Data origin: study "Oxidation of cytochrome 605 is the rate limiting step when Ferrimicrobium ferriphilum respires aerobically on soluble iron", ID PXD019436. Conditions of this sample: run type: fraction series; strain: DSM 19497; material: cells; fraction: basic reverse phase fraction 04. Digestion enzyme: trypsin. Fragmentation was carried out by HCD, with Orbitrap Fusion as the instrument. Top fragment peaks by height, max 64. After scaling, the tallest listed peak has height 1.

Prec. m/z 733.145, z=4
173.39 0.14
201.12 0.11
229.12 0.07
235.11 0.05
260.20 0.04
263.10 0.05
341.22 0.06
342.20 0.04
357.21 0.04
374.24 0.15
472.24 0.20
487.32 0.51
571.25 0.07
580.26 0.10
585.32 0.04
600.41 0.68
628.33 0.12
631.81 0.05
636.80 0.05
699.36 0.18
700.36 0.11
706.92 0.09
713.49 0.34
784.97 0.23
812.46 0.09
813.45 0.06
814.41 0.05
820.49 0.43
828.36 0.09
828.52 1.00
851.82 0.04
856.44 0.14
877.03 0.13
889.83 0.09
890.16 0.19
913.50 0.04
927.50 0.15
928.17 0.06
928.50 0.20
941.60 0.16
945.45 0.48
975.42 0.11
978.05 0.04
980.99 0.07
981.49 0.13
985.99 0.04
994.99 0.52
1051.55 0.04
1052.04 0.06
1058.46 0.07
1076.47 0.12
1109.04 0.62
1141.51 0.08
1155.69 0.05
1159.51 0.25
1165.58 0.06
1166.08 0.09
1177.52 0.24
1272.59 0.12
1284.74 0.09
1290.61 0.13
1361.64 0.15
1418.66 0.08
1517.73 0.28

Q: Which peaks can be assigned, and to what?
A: 260.20 (y2), 374.24 (y3), 487.32 (y4), 600.41 (y5), 713.49 (y6), 828.52 (y7), 941.60 (y8), 1155.69 (y10), 1284.74 (y11), 706.92 (y12++), 784.97 (y14++), 820.49 (y15++), 877.03 (y16++), 889.83 (y24+++), 928.17 (y25+++), 263.10 (b2), 828.36 (b7), 975.42 (b8), 1076.47 (b9), 1177.52 (b10), 1290.61 (b11), 1361.64 (b12), 1418.66 (b13), 1517.73 (b14), 945.45 (b17++), 994.99 (b18++), 1109.04 (b20++), 1165.58 (b21++), 357.21 (y3-NH3), 1058.46 (b9-H2O), 1159.51 (b10-H2O), 580.26 (b10-H2O++), 1272.59 (b11-H2O), 636.80 (b11-H2O++), 814.41 (b15-H2O++), 985.99 (b18-H2O++), 235.11 (a2), 201.12 (int(ID-CO)), 229.12 (int(ID)), 341.22 (int(ILN)), 342.20 (int(IDI)), 472.24 (int(VKED)), 890.16 (y24+++ isotope), 1166.08 (b21++ isotope)

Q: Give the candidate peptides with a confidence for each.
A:
1) FDDALHEFTTIAGVKEDVIDIILNLK (99%)

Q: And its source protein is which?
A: DNA-directed RNA polymerase subunit alpha (rpoA, A0A0D8FWV2), residues 57 to 82.